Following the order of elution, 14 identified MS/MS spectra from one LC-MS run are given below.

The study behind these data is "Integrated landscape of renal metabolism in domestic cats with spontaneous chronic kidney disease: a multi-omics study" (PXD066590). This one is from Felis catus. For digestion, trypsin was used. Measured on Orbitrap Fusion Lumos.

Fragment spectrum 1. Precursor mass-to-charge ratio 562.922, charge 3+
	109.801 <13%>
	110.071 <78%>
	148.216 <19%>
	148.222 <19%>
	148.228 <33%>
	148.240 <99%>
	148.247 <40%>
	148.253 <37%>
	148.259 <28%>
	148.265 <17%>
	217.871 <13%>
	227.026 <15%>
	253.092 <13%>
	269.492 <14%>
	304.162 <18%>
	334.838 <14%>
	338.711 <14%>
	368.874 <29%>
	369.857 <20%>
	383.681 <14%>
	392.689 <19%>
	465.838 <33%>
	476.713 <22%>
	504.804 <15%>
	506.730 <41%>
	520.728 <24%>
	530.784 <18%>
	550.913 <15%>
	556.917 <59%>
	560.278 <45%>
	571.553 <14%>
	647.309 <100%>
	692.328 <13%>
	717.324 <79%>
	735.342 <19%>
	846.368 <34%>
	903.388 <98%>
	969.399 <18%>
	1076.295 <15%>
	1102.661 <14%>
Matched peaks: 110.07 = immonium H; 383.68 = y7-H2O++; 392.69 = y7++; 476.71 = y9-H2O++; 520.73 = b7++; 556.92 = parent-H2O+++; 560.28 = y5; 647.31 = y6; 717.32 = b4; 846.37 = b5; 903.39 = b6
Proposed peptide: [+229.1629]-NEEDEGHSNSSPR (confidence 0.90)
Modified residues: a TMT 6/10/11-plex tag on the N-terminus; Monoisotopic mass: 1685.7444 Da; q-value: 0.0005; Observed mass: 1685.744 Da

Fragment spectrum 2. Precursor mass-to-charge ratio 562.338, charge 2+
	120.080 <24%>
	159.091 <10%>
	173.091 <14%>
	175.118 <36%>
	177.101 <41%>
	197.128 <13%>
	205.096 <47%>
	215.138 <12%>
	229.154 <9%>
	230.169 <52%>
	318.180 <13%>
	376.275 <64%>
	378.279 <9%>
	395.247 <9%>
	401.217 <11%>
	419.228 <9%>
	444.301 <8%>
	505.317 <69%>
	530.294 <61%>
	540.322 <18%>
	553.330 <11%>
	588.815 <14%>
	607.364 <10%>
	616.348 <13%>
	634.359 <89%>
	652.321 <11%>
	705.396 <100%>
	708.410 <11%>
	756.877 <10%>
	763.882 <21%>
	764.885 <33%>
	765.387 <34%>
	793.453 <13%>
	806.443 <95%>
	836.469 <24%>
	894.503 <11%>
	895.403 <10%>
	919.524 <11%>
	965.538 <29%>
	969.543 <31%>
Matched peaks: 175.12 = y1; 230.17 = tag ion; 444.30 = b2; 553.33 = parent-H2O++; 607.36 = b3; 708.41 = b4; 793.45 = y6; 836.47 = b5
Proposed peptide: [+229.1629]-TLYTQIR (confidence 0.90)
Modified residues: a TMT 6/10/11-plex tag on the N-terminus; Monoisotopic mass: 1122.6600 Da; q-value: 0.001; Observed mass: 1122.661 Da

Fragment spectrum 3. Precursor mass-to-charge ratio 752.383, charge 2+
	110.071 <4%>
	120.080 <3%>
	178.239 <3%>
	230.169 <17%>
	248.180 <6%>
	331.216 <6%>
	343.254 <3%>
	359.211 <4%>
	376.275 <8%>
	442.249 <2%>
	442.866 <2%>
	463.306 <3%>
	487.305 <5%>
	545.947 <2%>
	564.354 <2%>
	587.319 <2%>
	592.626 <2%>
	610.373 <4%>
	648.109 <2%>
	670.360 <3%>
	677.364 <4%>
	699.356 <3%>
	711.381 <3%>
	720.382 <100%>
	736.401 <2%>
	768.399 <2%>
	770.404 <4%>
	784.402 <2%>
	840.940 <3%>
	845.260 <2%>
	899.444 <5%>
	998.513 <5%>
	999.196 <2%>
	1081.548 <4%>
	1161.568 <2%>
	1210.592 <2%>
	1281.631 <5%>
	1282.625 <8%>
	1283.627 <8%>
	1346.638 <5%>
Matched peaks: 120.08 = immonium F; 230.17 = tag ion; 331.22 = a1; 359.21 = b1; 376.28 = y1; 442.25 = b2-CH4SO; 463.31 = y2; 610.37 = y3; 670.36 = b4-CH4SO; 720.38 = parent-CH4SO++; 770.40 = y4; 899.44 = y5; 998.51 = y6; 1081.55 = y7-CH4SO
Proposed peptide: [+229.1629]-EM[+15.9949]VEC[+57.0215]FSK[+229.1629] (confidence 0.99)
Modified residues: a TMT 6/10/11-plex tag on the N-terminus, oxidation on M2, carbamidomethylation on C5 and a TMT 6/10/11-plex tag on K8; Monoisotopic mass: 1502.7515 Da; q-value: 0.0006; Observed mass: 1502.751 Da

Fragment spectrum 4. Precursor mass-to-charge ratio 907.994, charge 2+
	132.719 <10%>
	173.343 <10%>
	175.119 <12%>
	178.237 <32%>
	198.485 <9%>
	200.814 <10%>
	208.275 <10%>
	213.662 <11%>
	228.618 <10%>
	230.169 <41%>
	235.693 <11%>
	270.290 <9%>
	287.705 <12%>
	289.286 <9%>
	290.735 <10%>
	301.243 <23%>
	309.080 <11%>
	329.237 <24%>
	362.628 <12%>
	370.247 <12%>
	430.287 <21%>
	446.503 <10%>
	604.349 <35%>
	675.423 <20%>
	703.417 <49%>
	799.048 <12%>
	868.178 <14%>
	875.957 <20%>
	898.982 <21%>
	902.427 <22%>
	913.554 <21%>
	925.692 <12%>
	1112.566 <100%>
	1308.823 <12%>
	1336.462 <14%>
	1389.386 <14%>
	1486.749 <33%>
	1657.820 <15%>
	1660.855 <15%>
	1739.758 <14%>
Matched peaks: 175.12 = y1; 230.17 = tag ion; 301.24 = a1; 329.24 = b1; 430.29 = b2; 604.35 = b4; 675.42 = a5; 703.42 = b5; 898.98 = parent-H2O++; 902.43 = y10; 913.55 = b7; 1112.57 = y12; 1486.75 = y16
Proposed peptide: [+229.1629]-VTSSVPLPSGGTSSPGR (confidence 0.90)
Modified residues: a TMT 6/10/11-plex tag on the N-terminus; Monoisotopic mass: 1813.9737 Da; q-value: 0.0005; Observed mass: 1813.973 Da

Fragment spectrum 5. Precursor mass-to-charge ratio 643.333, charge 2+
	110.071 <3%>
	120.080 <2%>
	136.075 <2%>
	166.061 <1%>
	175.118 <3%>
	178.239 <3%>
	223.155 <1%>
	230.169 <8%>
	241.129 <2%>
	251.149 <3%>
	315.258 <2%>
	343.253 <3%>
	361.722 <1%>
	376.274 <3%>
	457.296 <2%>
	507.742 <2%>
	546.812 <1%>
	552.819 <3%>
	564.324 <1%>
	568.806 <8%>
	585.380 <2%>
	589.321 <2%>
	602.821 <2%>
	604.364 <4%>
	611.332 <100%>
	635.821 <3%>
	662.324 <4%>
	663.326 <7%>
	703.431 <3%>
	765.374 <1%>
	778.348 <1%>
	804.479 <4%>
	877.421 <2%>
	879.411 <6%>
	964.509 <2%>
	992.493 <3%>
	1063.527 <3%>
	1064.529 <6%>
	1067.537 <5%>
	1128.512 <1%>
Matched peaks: 120.08 = immonium F; 175.12 = y1; 230.17 = tag ion; 315.26 = a1; 343.25 = b1; 457.30 = b2; 604.36 = b3; 611.33 = parent-CH4SO++; 703.43 = b4; 804.48 = b5; 879.41 = y7-CH4SO; 964.51 = b6
Proposed peptide: [+229.1629]-LNFVTC[+57.0215]M[+15.9949]R (confidence 0.90)
Modified residues: a TMT 6/10/11-plex tag on the N-terminus, carbamidomethylation on C6 and oxidation on M7; Monoisotopic mass: 1284.6522 Da; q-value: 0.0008; Observed mass: 1284.651 Da

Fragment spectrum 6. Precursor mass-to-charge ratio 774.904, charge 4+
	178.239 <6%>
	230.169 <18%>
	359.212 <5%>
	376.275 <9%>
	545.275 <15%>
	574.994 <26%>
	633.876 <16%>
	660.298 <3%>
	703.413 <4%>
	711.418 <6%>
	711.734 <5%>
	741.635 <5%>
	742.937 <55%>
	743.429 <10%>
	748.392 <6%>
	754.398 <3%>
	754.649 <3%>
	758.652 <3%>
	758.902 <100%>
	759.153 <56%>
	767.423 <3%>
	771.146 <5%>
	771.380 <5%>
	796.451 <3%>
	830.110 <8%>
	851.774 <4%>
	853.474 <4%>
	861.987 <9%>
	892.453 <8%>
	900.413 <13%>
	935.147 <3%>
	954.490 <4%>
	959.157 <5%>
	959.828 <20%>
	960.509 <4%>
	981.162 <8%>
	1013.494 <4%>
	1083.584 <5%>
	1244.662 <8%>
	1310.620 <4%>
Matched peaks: 230.17 = tag ion; 359.21 = b1; 376.28 = y1; 545.28 = b3; 574.99 = y12+++; 633.88 = y9++; 703.41 = y10-NH3++; 743.43 = y4-NH3; 758.90 = parent-CH4SO++++; 759.15 = parent-CH4SO++++ 13C; 796.45 = y11-NH3++; 853.47 = y12-NH3++; 861.99 = y12++; 900.41 = b6; 1013.49 = b7; 1310.62 = b10-CH4SO
Proposed peptide: [+229.1629]-EGEPEELM[+15.9949]VDNWRPAQPLNNRK[+229.1629] (confidence 0.90)
Modified residues: a TMT 6/10/11-plex tag on the N-terminus, oxidation on M8 and a TMT 6/10/11-plex tag on K22; Monoisotopic mass: 3095.5864 Da; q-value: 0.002; Observed mass: 3095.587 Da

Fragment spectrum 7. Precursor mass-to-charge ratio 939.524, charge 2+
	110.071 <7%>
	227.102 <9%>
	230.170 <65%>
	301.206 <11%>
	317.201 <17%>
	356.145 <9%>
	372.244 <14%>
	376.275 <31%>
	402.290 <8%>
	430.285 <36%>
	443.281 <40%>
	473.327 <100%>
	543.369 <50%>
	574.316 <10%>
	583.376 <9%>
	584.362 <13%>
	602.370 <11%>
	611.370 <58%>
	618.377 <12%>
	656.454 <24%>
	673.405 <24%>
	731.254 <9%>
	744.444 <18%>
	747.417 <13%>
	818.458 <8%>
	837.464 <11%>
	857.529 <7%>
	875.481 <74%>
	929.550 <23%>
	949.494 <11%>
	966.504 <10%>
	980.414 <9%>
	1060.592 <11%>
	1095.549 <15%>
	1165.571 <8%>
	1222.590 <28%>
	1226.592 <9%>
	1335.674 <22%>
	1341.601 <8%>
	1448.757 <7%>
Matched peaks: 230.17 = tag ion; 317.20 = b1; 376.28 = y1; 402.29 = a2; 430.29 = b2; 543.37 = b3; 618.38 = y3; 656.45 = b4; 747.42 = y4; 818.46 = y5; 929.55 = b7; 949.49 = y6; 1060.59 = b8; 1165.57 = y8; 1222.59 = y9; 1335.67 = y10; 1448.76 = y11
Proposed peptide: [+229.1629]-SLLLGTDMAENQK[+229.1629] (confidence 0.99)
Modified residues: a TMT 6/10/11-plex tag on the N-terminus and a TMT 6/10/11-plex tag on K13; Monoisotopic mass: 1877.0334 Da; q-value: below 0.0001; Observed mass: 1877.033 Da

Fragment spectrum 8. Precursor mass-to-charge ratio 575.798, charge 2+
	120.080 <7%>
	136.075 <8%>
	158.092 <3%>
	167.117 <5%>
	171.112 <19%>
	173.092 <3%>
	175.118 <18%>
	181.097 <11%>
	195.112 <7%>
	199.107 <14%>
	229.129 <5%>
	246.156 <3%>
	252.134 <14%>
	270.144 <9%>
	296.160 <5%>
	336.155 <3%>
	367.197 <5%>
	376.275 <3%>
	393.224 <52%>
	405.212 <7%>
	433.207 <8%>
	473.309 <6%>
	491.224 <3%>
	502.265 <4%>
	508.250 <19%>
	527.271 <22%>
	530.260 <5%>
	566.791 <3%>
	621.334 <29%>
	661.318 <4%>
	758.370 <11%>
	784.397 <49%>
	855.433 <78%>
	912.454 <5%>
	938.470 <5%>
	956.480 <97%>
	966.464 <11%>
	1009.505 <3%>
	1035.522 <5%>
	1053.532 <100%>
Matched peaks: 136.08 = immonium Y; 158.09 = y1-NH3; 175.12 = y1; 229.13 = y2-NH3; 246.16 = y2; 530.26 = y4; 566.79 = parent-H2O++; 621.33 = b3; 758.37 = y6
Proposed peptide: [+229.1629]-YVEM[+15.9949]HAR (confidence 0.90)
Modified residues: a TMT 6/10/11-plex tag on the N-terminus and oxidation on M4; Monoisotopic mass: 1149.5804 Da; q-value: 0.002; Observed mass: 1149.581 Da

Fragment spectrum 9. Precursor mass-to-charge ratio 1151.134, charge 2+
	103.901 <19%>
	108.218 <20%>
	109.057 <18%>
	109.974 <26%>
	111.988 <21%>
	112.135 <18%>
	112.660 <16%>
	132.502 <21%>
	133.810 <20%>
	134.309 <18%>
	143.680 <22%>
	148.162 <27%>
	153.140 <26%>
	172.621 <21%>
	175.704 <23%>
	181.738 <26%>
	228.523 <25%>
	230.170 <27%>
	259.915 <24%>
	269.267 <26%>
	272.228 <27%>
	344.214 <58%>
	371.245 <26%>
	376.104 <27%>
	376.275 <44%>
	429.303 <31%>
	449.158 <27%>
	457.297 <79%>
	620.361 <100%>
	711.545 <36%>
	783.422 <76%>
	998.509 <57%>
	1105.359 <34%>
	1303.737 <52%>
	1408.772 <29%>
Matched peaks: 230.17 = tag ion; 344.21 = b1; 376.28 = y1; 429.30 = a2; 457.30 = b2; 620.36 = b3; 783.42 = b4; 998.51 = b6; 1303.74 = y10
Proposed peptide: [+229.1629]-NLYYTNPGTMSIEVLK[+229.1629] (confidence 0.90)
Modified residues: a TMT 6/10/11-plex tag on the N-terminus and a TMT 6/10/11-plex tag on K16; Monoisotopic mass: 2300.2492 Da; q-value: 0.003; Observed mass: 2300.253 Da

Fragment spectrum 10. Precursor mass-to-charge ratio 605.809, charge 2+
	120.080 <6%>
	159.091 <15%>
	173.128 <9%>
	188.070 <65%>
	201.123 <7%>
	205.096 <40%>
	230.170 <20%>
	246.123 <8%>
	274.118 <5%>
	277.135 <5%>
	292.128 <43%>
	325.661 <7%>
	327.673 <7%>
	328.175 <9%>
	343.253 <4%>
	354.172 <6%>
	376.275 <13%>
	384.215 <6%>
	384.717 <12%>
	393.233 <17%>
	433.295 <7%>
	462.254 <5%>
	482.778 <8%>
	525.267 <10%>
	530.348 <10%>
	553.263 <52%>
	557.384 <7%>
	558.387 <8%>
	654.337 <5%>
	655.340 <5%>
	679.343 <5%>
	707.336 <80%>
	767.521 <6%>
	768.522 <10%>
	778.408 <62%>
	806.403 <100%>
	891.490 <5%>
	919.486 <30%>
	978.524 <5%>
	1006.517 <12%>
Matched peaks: 159.09 = immonium W; 173.13 = LS-CO internal; 201.12 = LS internal; 205.10 = y1; 230.17 = tag ion; 274.12 = y2-H2O; 292.13 = y2; 393.23 = b1; 525.27 = a2; 553.26 = b2; 679.34 = a4; 707.34 = b4; 778.41 = a5; 806.40 = b5; 891.49 = a6; 919.49 = b6; 978.52 = a7; 1006.52 = b7
Proposed peptide: [+229.1629]-YC[+57.0215]PGVLSW (confidence 0.99)
Modified residues: a TMT 6/10/11-plex tag on the N-terminus and carbamidomethylation on C2; Monoisotopic mass: 1209.6055 Da; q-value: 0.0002; Observed mass: 1209.603 Da

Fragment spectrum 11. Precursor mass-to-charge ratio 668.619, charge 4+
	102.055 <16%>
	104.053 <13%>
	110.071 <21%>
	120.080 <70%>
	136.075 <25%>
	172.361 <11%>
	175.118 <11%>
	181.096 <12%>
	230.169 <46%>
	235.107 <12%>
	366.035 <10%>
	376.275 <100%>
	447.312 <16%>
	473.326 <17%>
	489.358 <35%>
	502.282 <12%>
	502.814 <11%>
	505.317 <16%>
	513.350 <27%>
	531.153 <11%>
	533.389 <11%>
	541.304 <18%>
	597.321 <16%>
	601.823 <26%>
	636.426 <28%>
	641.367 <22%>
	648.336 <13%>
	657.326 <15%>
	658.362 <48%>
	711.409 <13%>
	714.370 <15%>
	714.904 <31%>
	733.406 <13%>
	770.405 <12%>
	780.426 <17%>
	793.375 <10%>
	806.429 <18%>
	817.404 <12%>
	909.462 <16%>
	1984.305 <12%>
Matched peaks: 102.06 = immonium E; 104.05 = immonium M; 110.07 = immonium H; 120.08 = immonium F; 230.17 = tag ion; 376.28 = y1; 489.36 = y2; 601.82 = b8++; 636.43 = y3; 658.36 = b9++; 714.90 = b10++; 780.43 = b11++; 909.46 = b13++
Proposed peptide: [+229.1629]-VLHEEHVELLMEEFAFLK[+229.1629] (confidence 0.90)
Modified residues: a TMT 6/10/11-plex tag on the N-terminus and a TMT 6/10/11-plex tag on K18; Monoisotopic mass: 2670.4497 Da; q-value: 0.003; Observed mass: 2670.447 Da

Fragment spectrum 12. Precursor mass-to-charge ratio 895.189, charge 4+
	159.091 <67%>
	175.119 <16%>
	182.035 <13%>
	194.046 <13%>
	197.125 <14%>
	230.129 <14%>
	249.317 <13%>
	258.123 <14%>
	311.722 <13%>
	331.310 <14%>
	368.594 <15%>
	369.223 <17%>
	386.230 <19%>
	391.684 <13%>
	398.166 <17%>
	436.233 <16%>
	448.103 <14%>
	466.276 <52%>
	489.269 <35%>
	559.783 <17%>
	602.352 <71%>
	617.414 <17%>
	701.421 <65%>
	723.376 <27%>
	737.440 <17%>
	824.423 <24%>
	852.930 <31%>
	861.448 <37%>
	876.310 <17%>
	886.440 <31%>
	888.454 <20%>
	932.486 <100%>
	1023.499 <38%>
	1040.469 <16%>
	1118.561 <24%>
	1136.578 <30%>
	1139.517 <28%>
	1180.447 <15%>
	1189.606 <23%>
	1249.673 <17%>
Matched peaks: 159.09 = immonium W; 175.12 = y1; 230.13 = AW-CO internal; 258.12 = AW internal; 369.22 = y3; 398.17 = PDGQ internal; 466.28 = y4; 489.27 = b3; 602.35 = b4; 701.42 = b5; 861.45 = b6; 886.44 = y8; 932.49 = b7; 1023.50 = y9; 1118.56 = b8; 1136.58 = y10; 1189.61 = b9; 1249.67 = y11
Proposed peptide: [+229.1629]-GAMLVC[+57.0215]AWAEEGADALGPDGQLLHSDAFPPPR (confidence 0.90)
Modified residues: a TMT 6/10/11-plex tag on the N-terminus and carbamidomethylation on C6; Monoisotopic mass: 3576.7333 Da; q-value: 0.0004; Observed mass: 3576.727 Da

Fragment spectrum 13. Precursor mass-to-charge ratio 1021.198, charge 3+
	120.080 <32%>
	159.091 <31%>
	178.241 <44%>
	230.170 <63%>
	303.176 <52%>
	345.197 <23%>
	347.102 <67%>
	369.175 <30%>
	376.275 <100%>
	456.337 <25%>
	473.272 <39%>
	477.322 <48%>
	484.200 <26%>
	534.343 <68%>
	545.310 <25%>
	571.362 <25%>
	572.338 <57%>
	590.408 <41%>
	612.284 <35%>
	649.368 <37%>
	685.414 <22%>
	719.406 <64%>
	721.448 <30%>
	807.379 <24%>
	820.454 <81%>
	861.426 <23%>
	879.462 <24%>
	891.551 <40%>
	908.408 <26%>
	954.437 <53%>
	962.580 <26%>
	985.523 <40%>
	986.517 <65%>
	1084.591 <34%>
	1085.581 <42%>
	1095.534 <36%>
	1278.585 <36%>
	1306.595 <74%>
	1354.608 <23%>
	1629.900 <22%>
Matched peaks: 230.17 = tag ion; 376.28 = y1; 477.32 = y2; 545.31 = b3; 590.41 = y3; 721.45 = y4; 861.43 = b6; 891.55 = y6; 962.58 = y7; 1306.60 = b10
Proposed peptide: [+229.1629]-TVDGMQQEGMPYTGVLYAGIMLTK[+229.1629] (confidence 0.90)
Modified residues: a TMT 6/10/11-plex tag on the N-terminus and a TMT 6/10/11-plex tag on K24; Monoisotopic mass: 3060.5740 Da; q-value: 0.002; Observed mass: 3060.572 Da

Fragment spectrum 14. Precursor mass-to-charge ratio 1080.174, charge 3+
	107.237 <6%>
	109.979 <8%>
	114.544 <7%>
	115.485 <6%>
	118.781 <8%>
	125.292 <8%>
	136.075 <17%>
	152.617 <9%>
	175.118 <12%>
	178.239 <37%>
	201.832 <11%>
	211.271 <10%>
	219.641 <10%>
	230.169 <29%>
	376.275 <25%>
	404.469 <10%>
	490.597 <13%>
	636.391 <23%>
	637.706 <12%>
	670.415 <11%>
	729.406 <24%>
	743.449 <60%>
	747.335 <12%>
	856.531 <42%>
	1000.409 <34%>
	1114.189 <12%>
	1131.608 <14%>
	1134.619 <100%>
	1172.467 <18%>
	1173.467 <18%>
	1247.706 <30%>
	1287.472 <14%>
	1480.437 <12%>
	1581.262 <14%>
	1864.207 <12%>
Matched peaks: 136.08 = immonium Y; 175.12 = y1; 230.17 = tag ion; 743.45 = b5; 856.53 = b6; 1000.41 = y8; 1134.62 = b8; 1172.47 = y10; 1173.47 = y10 13C; 1247.71 = b9; 1287.47 = y11
Proposed peptide: [+229.1629]-LLASEIYDILQSSSMADGDSYNEMNSR (confidence 0.90)
Modified residues: a TMT 6/10/11-plex tag on the N-terminus; Monoisotopic mass: 3237.5009 Da; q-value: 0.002; Observed mass: 3237.500 Da